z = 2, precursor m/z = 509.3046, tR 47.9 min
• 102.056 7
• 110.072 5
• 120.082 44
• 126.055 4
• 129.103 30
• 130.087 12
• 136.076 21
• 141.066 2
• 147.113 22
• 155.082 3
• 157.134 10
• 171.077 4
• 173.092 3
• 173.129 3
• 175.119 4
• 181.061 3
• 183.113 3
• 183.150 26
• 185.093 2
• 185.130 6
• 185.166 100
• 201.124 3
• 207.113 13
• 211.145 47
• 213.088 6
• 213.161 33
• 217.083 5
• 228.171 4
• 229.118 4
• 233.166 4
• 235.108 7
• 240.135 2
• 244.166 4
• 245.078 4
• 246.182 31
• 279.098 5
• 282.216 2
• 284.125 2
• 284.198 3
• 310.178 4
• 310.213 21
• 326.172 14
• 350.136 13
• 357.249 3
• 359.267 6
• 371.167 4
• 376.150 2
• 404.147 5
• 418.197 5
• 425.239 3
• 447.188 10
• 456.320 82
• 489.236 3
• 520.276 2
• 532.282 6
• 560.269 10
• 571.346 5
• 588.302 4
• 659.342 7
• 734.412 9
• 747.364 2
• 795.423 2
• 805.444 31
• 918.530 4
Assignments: y1 at 147.113; y2 at 246.182; y3 at 359.267; y4 at 456.320; y5 at 571.346; y6 at 734.412; y7 at 805.444; y8 at 918.530; b2 at 213.161; b3 at 284.198; b6 at 659.342; y1-H2O at 129.103; y1-NH3 at 130.087; y2-H2O at 228.171; a2 at 185.166; internal LA-CO at 157.134; internal PL-CO at 183.150; internal DP-CO at 185.093; internal LA at 185.130; internal AY-CO at 207.113; internal PL at 211.145; internal DP at 213.088; internal AY at 235.108; internal YD at 279.098; internal PLV at 310.213; internal DPL at 326.172; internal AYD at 350.136; internal YDP at 376.150; internal DPLV at 425.239; internal AYDP at 447.188; internal YDPL at 489.236; immonium Y at 136.076
Top hit: VLAYDPLVK - secure
Mods: none
Molecular formula: C49H80N10O13
Intensity explained: 79%
Bonds covered: 8 of 8
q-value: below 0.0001
From protein: Dipeptidase (FUT82_00965, A0A0B7H1H7)
Measured neutral mass: 1016.595 Da

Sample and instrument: Sample details: material: cell pellet. The proteins had been digested by trypsin. These spectra were measured on Q Exactive.